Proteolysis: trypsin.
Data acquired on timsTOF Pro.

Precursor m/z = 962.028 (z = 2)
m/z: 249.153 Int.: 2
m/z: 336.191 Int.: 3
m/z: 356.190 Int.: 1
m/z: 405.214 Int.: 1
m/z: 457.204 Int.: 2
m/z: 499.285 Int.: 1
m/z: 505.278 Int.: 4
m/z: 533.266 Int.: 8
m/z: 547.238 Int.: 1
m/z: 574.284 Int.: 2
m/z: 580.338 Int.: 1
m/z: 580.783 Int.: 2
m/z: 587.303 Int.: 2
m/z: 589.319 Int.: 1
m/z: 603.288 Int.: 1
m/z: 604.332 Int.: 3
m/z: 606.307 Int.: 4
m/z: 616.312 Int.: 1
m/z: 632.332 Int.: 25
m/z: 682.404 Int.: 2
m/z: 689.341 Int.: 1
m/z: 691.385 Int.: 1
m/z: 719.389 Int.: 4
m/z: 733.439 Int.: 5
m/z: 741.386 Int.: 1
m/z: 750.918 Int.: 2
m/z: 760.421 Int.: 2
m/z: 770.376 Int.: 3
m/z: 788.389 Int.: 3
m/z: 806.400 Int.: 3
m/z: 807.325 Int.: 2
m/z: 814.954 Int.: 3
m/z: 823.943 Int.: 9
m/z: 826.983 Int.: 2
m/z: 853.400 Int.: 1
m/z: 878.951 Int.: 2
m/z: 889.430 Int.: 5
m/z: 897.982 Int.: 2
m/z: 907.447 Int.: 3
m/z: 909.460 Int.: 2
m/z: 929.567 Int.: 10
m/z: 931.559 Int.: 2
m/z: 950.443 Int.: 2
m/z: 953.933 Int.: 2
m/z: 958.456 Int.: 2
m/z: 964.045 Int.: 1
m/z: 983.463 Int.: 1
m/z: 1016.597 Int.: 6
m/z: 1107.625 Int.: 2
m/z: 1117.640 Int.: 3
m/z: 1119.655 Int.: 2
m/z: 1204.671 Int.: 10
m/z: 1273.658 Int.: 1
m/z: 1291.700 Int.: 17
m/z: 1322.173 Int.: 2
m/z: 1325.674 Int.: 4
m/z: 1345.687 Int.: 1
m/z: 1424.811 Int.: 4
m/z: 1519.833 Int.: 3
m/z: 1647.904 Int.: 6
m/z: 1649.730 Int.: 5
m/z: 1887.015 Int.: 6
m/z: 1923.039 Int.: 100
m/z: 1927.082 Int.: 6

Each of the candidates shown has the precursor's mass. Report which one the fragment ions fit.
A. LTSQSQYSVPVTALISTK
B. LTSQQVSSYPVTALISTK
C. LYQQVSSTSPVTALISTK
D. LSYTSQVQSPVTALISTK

Select C (LYQQVSSTSPVTALISTK). Matched ions (b and y): 2 for A, 2 for B, 12 for C and 4 for D.

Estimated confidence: firm
Peak labels:
- internal QQV, 356.190
- b3, 405.214
- b4, 533.266
- b5, 632.332
- y7, 733.439
- y15-H2O^2, 750.918
- b7-H2O, 788.389
- b7, 806.400
- y16-H2O^2, 814.954
- y16^2, 823.943
- b8-H2O, 889.430
- b8, 907.447
- y9, 929.567
- y10, 1016.597
- y11, 1117.640
- y12, 1204.671
- b12-H2O, 1273.658
- y13, 1291.700
- parent, 1923.039